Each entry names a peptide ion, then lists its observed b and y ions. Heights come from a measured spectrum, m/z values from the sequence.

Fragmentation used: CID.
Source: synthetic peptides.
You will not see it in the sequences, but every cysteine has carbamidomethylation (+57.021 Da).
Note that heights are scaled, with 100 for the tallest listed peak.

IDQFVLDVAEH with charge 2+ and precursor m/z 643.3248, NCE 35
683.336;100 (y6)
570.252;69 (y5)
782.404;62 (y7)
603.314;49 (b5)
929.473;44 (y8)
930.493;37 (b8)
529.269;33 (y9^2+)
716.398;29 (b6)
357.177;21 (b3)
356.156;20 (y3)
455.225;20 (y4)
504.245;20 (b4)
586.783;16 (y10^2+)
831.425;10 (b7)
1057.531;7 (y9)
391.706;6 (y7^2+)
1001.530;5 (b9)
229.118;4 (b2)
285.119;4 (y2)
1172.558;4 (y10)
1130.573;3 (b10)
342.172;1 (y6^2+)

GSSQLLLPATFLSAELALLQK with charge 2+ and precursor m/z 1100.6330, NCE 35
1501.862;100 (y14)
699.404;20 (b7)
1614.947;17 (y15)
972.572;6 (y9)
586.320;5 (b6)
1232.725;4 (y11)
1333.773;4 (y12)
1728.031;4 (y16)
885.540;3 (y8)
1085.656;3 (y10)
1699.927;3 (b17)
473.235;2 (b5)
814.503;2 (y7)
867.493;2 (b9)
1228.694;2 (b12)
1813.011;2 (b18)
388.255;1 (y3)
501.340;1 (y4)
572.377;1 (y5)
685.461;1 (y6)
968.541;1 (b10)

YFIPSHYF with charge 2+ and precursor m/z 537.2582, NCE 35
650.293;100 (y5)
311.139;65 (b2)
763.377;44 (y6)
424.223;41 (b3)
908.430;9 (b7)
454.719;7 (b7^2+)
382.192;5 (y6^2+)
521.276;4 (b4)
166.086;3 (y1)
553.241;2 (y4)
745.367;2 (b6)
910.446;1 (y7)

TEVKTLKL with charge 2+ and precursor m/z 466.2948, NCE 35
458.261;100 (b4)
701.492;96 (y6)
231.098;88 (b2)
400.747;86 (b7^2+)
351.250;57 (y6^2+)
415.771;49 (y7^2+)
602.424;33 (y5)
672.393;29 (b6)
373.281;24 (y3)
800.488;20 (b7)
260.197;14 (y2)
330.166;14 (b3)
474.329;10 (y4)
559.309;4 (b5)

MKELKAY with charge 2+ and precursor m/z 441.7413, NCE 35
623.340;100 (y5)
260.143;33 (b2)
182.081;32 (y1)
376.221;30 (y6^2+)
701.401;25 (b6)
494.297;24 (y4)
751.435;20 (y6)
389.185;17 (b3)
630.364;16 (b5)
381.213;15 (y3)
253.118;14 (y2)
351.204;13 (b6^2+)
502.269;9 (b4)
315.686;1 (b5^2+)

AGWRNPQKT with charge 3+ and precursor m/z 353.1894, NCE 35
465.251;100 (y7^2+)
237.140;83 (y4^2+)
493.762;81 (y8^2+)
341.675;34 (b6^2+)
585.289;23 (b5)
372.212;19 (y6^2+)
473.272;16 (y4)
129.066;15 (b2)
293.148;12 (b5^2+)
469.751;11 (b8^2+)
120.066;9 (y1)
294.161;9 (y5^2+)
471.246;6 (b4)
315.145;5 (b3)
405.704;5 (b7^2+)
248.160;4 (y2)
236.127;3 (b4^2+)
376.219;3 (y3)
587.315;3 (y5)

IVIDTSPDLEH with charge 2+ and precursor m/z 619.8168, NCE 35
1026.474;100 (y9)
913.390;48 (y8)
610.283;38 (y5)
697.315;32 (y6)
798.363;29 (y7)
513.230;26 (y4)
213.160;24 (b2)
542.318;14 (b5)
441.271;9 (b4)
326.244;8 (b3)
563.275;7 (y10^2+)
629.350;4 (b6)
399.685;3 (y7^2+)
1083.557;3 (b10)
398.203;2 (y3)
726.403;2 (b7)
841.430;2 (b8)
1125.542;2 (y10)
954.514;1 (b9)

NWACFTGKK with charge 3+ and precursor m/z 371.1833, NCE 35
406.210;100 (y7^2+)
499.250;19 (y8^2+)
301.130;15 (b2)
332.229;3 (y3)
433.277;3 (y4)
483.219;3 (b8^2+)
147.113;2 (y1)

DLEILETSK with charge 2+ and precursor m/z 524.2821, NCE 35
819.446;100 (y7)
690.403;86 (y6)
577.319;85 (y5)
358.161;48 (b3)
471.245;47 (b4)
464.235;45 (y4)
229.118;44 (b2)
584.329;32 (b5)
335.193;15 (y3)
713.372;13 (b6)
410.227;9 (y7^2+)
814.419;5 (b7)
234.145;4 (y2)
901.451;4 (b8)
466.769;3 (y8^2+)
345.705;2 (y6^2+)

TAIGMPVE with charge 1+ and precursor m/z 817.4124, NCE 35
344.182;100 (y3)
474.238;34 (b5)
645.328;34 (y6)
670.359;27 (b7)
532.244;14 (y5)
343.198;8 (b4)
475.222;8 (y4)
571.291;4 (b6)
716.365;1 (y7)

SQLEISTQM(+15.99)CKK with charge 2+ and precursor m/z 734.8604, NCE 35
898.412;100 (y7)
627.315;59 (y10^2+)
1011.496;59 (y8)
1140.539;32 (y9)
458.225;27 (b4)
811.380;23 (y6)
1253.623;23 (y10)
571.309;18 (b5)
329.182;14 (b3)
582.274;14 (y4)
691.344;14 (y11^2+)
710.332;14 (y5)
216.098;9 (b2)
435.238;9 (y3)
570.773;9 (y9^2+)
658.341;9 (b6)
1322.608;9 (b11)
506.252;5 (y8^2+)

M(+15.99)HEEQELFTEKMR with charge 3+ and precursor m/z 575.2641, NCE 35
720.345;100 (y11^2+)
563.297;48 (y4)
462.752;46 (y7^2+)
664.345;44 (y5)
788.875;35 (y12^2+)
800.288;35 (b6)
811.413;33 (y6)
655.824;23 (y10^2+)
913.372;21 (b7)
543.187;19 (b4)
530.724;17 (b8^2+)
285.102;15 (b2)
406.210;15 (y6^2+)
434.254;15 (y3)
306.159;10 (y2)
332.676;10 (y5^2+)
400.648;10 (b6^2+)
414.144;8 (b3)
457.190;8 (b7^2+)
924.497;8 (y7)
527.273;6 (y8^2+)
591.303;6 (y9^2+)
671.245;6 (b5)
775.337;6 (b12^2+)
1060.440;4 (b8)
175.119;2 (y1)
217.631;2 (y3^2+)

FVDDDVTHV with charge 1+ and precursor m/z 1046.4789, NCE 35
929.400;100 (b8)
685.315;15 (y6)
356.193;13 (y3)
800.342;13 (y7)
570.288;10 (y5)
792.341;9 (b7)
455.261;6 (y4)
592.225;6 (b5)
691.293;4 (b6)
477.198;1 (b4)
899.411;1 (y8)

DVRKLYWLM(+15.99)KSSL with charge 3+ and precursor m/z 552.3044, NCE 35
762.406;100 (b12^2+)
481.266;85 (b7^2+)
675.374;85 (b10^2+)
694.380;69 (y6)
581.296;62 (y5)
718.890;54 (b11^2+)
499.299;46 (b4)
537.808;38 (b8^2+)
775.446;38 (b6)
612.383;31 (b5)
880.460;31 (y7)
388.227;23 (b6^2+)
434.261;23 (y4)
522.265;23 (y8^2+)
611.326;23 (b9^2+)
642.855;23 (y10^2+)
219.134;15 (y2)
347.694;15 (y6^2+)
440.733;15 (y7^2+)
720.905;15 (y11^2+)
371.204;8 (b3)